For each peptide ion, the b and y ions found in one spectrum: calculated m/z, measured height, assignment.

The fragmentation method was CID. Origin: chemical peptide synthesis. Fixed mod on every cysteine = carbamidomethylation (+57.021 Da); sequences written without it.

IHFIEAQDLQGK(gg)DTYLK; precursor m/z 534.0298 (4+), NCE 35
* 647.836;1000 "y10++"
* 498.928;620 "b12+++"
* 711.382;520 "b6"
* 420.224;460 "b7++"
* 640.345;410 "b5"
* 474.912;360 "y11+++"
* 356.195;350 "b6++"
* 747.889;350 "b12++"
* 590.322;300 "y9++"
* 639.335;300 "y5"
* 747.383;260 "y12++"
* 511.303;230 "b4"
* 469.751;210 "y7++"
* 477.738;190 "b8++"
* 320.676;140 "b5++"
* 398.219;130 "b3"
* 598.309;90 "b10++"
* 625.307;70 "b15+++"
* 674.009;70 "y16+++"
* 524.308;60 "y4"
* 251.150;50 "b2"
* 432.226;50 "y10+++"
* 441.240;50 "y6++"
* 423.260;40 "y3"
* 570.953;40 "b14+++"
* 628.323;40 "y15+++"
* 937.458;40 "b15++"
* 938.494;40 "y7"
* 260.197;30 "y2"
* 579.300;30 "y14+++"
* 626.820;30 "b11++"
* 663.002;30 "b16+++"
* 811.905;30 "y13++"
* 839.441;30 "b7"
* 954.468;30 "b8"
* 212.134;20 "y3++"
* 320.171;20 "y5++"
* 393.884;20 "y9+++"
* 805.402;20 "b13++"
* 199.613;10 "b3++"
* 256.155;10 "b4++"
* 262.658;10 "y4++"
* 868.447;10 "y14++"

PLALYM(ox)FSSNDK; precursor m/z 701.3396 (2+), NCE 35
* 1007.414;1000 "y8"
* 1191.535;880 "y10"
* 844.351;450 "y7"
* 1120.498;430 "y9"
* 282.181;380 "b3"
* 395.265;250 "b4"
* 550.247;230 "y5"
* 463.215;180 "y4"
* 504.211;180 "y8++"
* 558.329;170 "b5"
* 852.432;150 "b7"
* 211.144;140 "b2"
* 1255.566;120 "b11"
* 939.464;110 "b8"
* 652.813;70 "y11++"
* 1304.619;70 "y11"
* 376.183;60 "y3"
* 262.140;50 "y2"
* 596.271;50 "y10++"
* 1140.539;50 "b10"
* 1026.496;40 "b9"
* 560.753;20 "y9++"
* 705.364;10 "b6"

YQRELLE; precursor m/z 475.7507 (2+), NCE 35
* 803.441;1000 "b6"
* 690.357;530 "b5"
* 659.372;390 "y5"
* 402.224;350 "b6++"
* 261.145;290 "y2"
* 148.060;240 "y1"
* 292.129;130 "b2"
* 577.273;100 "b4"
* 448.230;90 "b3"
* 345.682;50 "b5++"
* 787.431;40 "y6"
* 374.229;20 "y3"
* 503.271;20 "y4"
* 394.219;10 "y6++"

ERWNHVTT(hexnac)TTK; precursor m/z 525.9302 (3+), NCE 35
* 411.704;1000 "b6++"
* 754.383;780 "y5"
* 362.170;620 "b5++"
* 723.332;230 "b5"
* 462.228;90 "b7++"
* 853.451;90 "y6"
* 586.273;80 "b4"
* 723.870;80 "y10++"
* 552.780;70 "y8++"
* 653.335;60 "y4"
* 614.291;50 "b8++"
* 349.208;30 "y3"
* 664.815;30 "b9++"
* 495.759;20 "y7++"
* 645.820;20 "y9++"
* 822.401;20 "b6"
* 248.160;10 "y2"
* 427.229;10 "y6++"

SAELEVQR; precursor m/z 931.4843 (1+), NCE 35
* 644.373;1000 "y5"
* 402.246;400 "y3"
* 530.246;140 "b5"
* 629.314;80 "b6"
* 773.415;70 "y6"
* 401.203;60 "b4"
* 288.119;40 "b3"
* 531.289;40 "y4"
* 844.452;40 "y7"
* 303.178;30 "y2"
* 757.373;30 "b7"

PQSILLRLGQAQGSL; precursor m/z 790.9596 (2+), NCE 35
* 773.415;1000 "y8"
* 929.516;765 "y9"
* 653.385;735 "b12++"
* 1106.668;647 "b10"
* 808.504;618 "b7"
* 921.588;588 "b8"
* 1042.600;500 "y10"
* 1155.684;471 "y11"
* 1355.801;471 "y13"
* 1177.705;441 "b11"
* 660.331;353 "y7"
* 978.609;323 "b9"
* 652.403;265 "b6"
* 681.896;235 "b13++"
* 725.412;235 "b14++"
* 475.251;206 "y5"
* 589.356;177 "b11++"
* 539.319;147 "b5"
* 603.310;147 "y6"
* 678.404;147 "y13++"
* 404.214;118 "y4"
* 426.235;118 "b4"
* 634.888;118 "y12++"
* 1268.769;118 "y12"
* 313.151;88 "b3"
* 553.838;88 "b10++"
* 742.433;88 "y14++"
* 1305.764;88 "b12"
* 226.119;59 "b2"
* 461.298;29 "b8++"